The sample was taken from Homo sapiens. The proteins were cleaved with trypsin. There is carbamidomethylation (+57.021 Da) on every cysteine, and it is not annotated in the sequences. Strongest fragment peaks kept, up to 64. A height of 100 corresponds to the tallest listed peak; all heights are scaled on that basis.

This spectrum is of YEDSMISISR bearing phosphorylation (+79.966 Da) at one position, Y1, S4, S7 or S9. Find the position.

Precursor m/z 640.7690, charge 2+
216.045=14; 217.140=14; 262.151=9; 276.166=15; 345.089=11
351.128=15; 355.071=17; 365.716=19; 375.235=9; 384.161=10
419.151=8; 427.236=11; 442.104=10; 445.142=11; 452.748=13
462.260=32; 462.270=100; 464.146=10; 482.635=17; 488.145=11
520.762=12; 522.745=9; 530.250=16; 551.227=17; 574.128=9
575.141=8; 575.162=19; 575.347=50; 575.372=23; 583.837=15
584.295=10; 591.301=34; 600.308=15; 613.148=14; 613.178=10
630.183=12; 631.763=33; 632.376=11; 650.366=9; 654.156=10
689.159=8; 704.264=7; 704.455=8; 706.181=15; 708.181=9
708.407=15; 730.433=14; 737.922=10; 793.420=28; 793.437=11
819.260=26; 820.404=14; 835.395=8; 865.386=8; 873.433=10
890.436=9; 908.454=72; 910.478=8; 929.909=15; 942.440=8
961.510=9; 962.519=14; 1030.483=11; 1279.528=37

For y7 at 793.420 and y8 at 908.454, Y1 gives a match and placement on S4 gives none. Evidence: y4 at 462.270, y5 at 575.347 and y8 at 908.454. Fits Y1. Does not fit S7. There is a fit between y4 at 462.270, y5 at 575.347 and y8 at 908.454 and Y1, and none between y4 at 462.270, y5 at 575.347 and y8 at 908.454 and S9. Site assignment: Y1 (Y(ph)EDSMISISR).

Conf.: 99%
Peak annotations:
- 216.045: a1
- 262.151: y2
- 345.089: a2
- 355.071: b2-H2O
- 375.235: y3
- 462.270: y4
- 575.141: b4
- 575.347: y5
- 631.763: precursor-H2O++
- 706.181: b5
- 793.420: y7
- 819.260: b6
- 890.436: y8-H2O
- 908.454: y8